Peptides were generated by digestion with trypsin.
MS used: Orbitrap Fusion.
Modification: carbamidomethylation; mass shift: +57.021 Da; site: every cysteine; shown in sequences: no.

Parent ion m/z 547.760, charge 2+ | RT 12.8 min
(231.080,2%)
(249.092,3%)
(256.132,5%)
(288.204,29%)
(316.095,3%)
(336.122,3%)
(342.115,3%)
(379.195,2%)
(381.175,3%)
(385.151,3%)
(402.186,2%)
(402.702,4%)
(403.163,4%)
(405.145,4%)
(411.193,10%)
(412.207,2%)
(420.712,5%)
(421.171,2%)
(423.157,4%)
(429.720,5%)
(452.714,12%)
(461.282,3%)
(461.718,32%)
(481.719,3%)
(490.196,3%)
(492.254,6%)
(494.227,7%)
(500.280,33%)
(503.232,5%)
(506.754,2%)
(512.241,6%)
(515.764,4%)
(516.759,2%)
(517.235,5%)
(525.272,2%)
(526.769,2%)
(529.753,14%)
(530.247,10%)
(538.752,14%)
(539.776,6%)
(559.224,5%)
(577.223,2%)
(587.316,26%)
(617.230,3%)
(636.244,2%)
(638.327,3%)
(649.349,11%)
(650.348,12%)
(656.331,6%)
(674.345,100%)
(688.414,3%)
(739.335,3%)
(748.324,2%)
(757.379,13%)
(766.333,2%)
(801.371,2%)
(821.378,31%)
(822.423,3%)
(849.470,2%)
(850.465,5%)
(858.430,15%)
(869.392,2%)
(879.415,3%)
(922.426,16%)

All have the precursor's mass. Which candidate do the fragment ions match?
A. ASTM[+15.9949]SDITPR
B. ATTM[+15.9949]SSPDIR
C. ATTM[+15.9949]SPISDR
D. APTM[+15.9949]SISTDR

B, sequence ATTM[+15.9949]SSPDIR. Matches among the b and y ions: 1 for A, 10 for B, 8 for C and 1 for D.

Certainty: 0.99
Ion assignments: 674.345 y6+ | 500.280 y4+ | 461.718 y8++ | 821.378 y7+ | 288.204 y2+ | 587.316 y5+ | 922.426 y8+ | 858.430 y8-CH4SO+ | 538.752 precursor-H2O++ | 757.379 y7-CH4SO+ | 452.714 y8-H2O++ | 411.193 y7++ | 656.331 y6-H2O+ | 512.241 y9++ | 429.720 y8-CH4SO++ | 256.132 b3-H2O+ | 503.232 y9-H2O++ | 515.764 precursor-CH4SO++ | 403.163 b4-H2O+ | 490.196 b5-H2O+ | 336.122 int TM[+15.9949]S | 577.223 b6-H2O+ | 421.171 b4+ | 379.195 y7-CH4SO++ | 402.186 y7-H2O++